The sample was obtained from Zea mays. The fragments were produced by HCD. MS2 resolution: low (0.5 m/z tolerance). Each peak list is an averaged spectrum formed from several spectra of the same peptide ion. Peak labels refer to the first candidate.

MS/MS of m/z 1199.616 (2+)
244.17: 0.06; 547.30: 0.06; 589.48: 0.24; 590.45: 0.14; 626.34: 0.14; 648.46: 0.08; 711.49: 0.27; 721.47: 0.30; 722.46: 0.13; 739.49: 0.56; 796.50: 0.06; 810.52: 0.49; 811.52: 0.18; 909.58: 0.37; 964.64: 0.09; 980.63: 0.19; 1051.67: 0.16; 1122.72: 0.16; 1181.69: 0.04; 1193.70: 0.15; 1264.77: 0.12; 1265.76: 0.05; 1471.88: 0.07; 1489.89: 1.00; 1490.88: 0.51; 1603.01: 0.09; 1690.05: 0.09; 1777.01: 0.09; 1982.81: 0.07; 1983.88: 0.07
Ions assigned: 590.45 y6, 810.52 y8, 980.63 y10, 1051.67 y11, 1122.72 y12, 1193.70 y13, 1264.77 y14, 1489.89 y16, 1603.01 y17, 1690.05 y18, 1777.01 y19, 796.50 b8, 909.58 y9 or b9, 811.52 y8 13C, 1265.76 y14 13C, 1490.88 y16 13C
Peptide matches:
1. AVPPEQSSLPQAAAAAVYGTAGDVK	99%
Modifications: none
Formula: C105H168N28O36
Bonds covered: 11 of 24